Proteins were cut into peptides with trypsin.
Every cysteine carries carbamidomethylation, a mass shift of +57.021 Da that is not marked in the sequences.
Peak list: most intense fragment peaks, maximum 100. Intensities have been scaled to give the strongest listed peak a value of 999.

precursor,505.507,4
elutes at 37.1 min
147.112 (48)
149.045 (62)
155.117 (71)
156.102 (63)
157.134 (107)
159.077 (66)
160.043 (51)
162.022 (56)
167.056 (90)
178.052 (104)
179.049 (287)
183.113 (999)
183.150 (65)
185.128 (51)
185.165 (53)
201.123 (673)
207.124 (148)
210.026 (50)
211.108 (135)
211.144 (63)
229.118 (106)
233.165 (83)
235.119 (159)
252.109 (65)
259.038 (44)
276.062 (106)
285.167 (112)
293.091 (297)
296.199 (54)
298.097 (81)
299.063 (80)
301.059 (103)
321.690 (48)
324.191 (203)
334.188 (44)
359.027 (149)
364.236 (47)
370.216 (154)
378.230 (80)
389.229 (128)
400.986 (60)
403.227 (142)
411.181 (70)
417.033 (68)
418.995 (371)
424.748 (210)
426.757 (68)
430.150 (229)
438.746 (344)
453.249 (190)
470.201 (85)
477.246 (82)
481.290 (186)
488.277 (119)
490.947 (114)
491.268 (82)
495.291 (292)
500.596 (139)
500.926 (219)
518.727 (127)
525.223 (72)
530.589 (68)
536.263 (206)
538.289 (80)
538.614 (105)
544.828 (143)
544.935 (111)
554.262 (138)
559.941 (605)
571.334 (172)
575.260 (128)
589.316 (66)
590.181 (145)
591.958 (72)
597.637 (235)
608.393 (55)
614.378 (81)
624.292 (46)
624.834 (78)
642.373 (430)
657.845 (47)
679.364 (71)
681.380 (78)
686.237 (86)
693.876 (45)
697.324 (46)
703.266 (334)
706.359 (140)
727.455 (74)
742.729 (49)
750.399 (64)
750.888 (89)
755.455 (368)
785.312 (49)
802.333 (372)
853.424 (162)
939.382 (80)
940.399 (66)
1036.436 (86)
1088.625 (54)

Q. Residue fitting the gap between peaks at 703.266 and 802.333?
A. The residue matching the gap of 99.067 is valine (V), residue mass 99.068.

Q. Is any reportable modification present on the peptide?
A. No modifications to list.

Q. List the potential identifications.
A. EVLAGRPLFPHVLCHNC (99%)

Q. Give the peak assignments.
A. y1 179.049, y2 293.091, y3 430.150, y4 590.181, y5 703.266, y6 802.333, y7 939.382, y7++ 470.201, y8 1036.436, y8++ 518.727, y11++ 697.324, y13+++ 536.263, y14+++ 559.941, y15+++ 597.637, b2 229.118, y2-NH3 276.062, y5-NH3 686.237, y6-NH3 785.312, b2-H2O 211.108, b3-H2O 324.191, a2 201.123, internal AGR 285.167, internal PHV 334.188, internal LCH 411.181, internal LCHN 525.223

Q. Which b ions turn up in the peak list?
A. b2.